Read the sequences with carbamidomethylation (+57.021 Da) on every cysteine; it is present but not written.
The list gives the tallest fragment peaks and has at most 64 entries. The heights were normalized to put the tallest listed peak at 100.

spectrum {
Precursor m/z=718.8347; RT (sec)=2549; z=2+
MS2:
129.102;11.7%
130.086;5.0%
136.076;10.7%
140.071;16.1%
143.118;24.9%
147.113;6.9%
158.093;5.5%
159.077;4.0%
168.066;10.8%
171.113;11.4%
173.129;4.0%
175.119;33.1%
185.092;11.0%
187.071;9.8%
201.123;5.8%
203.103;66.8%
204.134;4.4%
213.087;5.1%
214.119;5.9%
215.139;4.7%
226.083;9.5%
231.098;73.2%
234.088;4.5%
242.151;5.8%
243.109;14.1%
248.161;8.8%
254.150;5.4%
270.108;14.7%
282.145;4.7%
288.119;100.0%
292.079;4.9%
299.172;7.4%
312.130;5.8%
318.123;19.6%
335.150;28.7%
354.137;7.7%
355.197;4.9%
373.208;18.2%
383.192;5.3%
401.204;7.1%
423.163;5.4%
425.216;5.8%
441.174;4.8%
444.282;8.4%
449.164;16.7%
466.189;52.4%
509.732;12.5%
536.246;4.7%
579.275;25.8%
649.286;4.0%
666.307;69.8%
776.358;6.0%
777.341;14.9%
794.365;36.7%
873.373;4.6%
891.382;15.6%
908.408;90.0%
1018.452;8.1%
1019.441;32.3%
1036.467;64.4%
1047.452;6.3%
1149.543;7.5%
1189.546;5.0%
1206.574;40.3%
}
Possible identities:
- TEGLQNQSIMCR | 99%
PTMs: only the fixed ones | Precursor mass error: +0.0 ppm | Matched intensity: 84% | Cleavages seen: 10 of 11 | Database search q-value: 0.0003 | Species: Treponema denticola | Neutral mass: 1435.655 Da | Order not shown by the fragments: T1-E2
Ions assigned:
y1	175.12
y2	335.15
y3	466.19
y4	579.28
y5	666.31
y6	794.37
y7	908.41
y8	1036.47
y9	1149.54
y10	1206.57
b2	231.10
b3	288.12
b4	401.20
y1-NH3	158.09
y2-NH3	318.12
y3-NH3	449.16
y5-NH3	649.29
y6-H2O	776.36
y6-NH3	777.34
y7-NH3	891.38
y8-H2O	1018.45
y8-NH3	1019.44
y8-H2O(2+)	509.73
y10-NH3	1189.55
b2-H2O	213.09
b3-H2O	270.11
b4-H2O	383.19
a2	203.10
a4	373.21
GL-CO internal	143.12
EG-CO internal	159.08
GL internal	171.11
SI-CO internal	173.13
EG internal	187.07
SI internal	201.12
LQ internal	242.15
QN internal	243.11
MC internal	292.08
GLQ internal	299.17

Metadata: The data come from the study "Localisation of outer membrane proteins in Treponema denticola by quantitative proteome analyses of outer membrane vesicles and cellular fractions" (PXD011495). This sample is of Treponema denticola ATCC 35405 origin. The sample: strain: ATCC 35405. Enzyme: trypsin. Measured on Q Exactive (HCD).